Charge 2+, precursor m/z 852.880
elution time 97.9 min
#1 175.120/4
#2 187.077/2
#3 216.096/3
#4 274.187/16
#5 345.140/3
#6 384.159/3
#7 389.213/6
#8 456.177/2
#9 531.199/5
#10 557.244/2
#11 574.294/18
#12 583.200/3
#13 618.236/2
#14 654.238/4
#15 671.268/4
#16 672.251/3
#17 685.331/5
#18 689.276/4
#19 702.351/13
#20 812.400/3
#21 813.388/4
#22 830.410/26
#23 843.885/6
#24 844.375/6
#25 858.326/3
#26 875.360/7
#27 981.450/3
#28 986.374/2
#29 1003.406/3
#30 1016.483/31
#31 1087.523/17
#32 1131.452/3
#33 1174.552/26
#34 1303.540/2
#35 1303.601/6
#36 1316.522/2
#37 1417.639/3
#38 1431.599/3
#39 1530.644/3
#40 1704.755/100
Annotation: {"y1": 175.12, "int. TN": 216.10, "y2": 274.19, "int. ETN": 345.14, "y3": 389.21, "b5": 531.20, "y5": 574.29, "b6": 618.24, "b7-H2O": 671.27, "b7-NH3": 672.25, "y6-NH3": 685.33, "b7": 689.28, "y6": 702.35, "y7-H2O": 812.40, "y7-NH3": 813.39, "y7": 830.41, "parent-H2O^2": 843.89, "parent-NH3^2": 844.38, "b8-NH3": 858.33, "b8": 875.36, "b9-NH3": 986.37, "b9": 1003.41, "y8": 1016.48, "y9": 1087.52, "b10": 1131.45, "y10": 1174.55, "y11": 1303.60, "y12": 1417.64, "b14": 1530.64, "parent": 1704.76}
Top hit: GETNESAWQQGQDVR
Match confidence: almost certain
Also possible: none in contention
Modified residues: none | Chemical formula: C69H105N23O28 | Calculated mass: 1703.7499 Da | Bonds covered: 11 of 14 | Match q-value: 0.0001 | Neutral mass: 1703.745 Da | Residues whose order the peaks leave open: G1-T3, G11-Q12

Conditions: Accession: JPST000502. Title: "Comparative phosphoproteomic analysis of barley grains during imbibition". Sample conditions: organism: Hordeum vulgare; strain: Golden Promise; material: embryo; extract: phosphopeptide enrichment (HAMMOC, titania). The digest was prepared with trypsin. Instrument | TripleTOF 5600.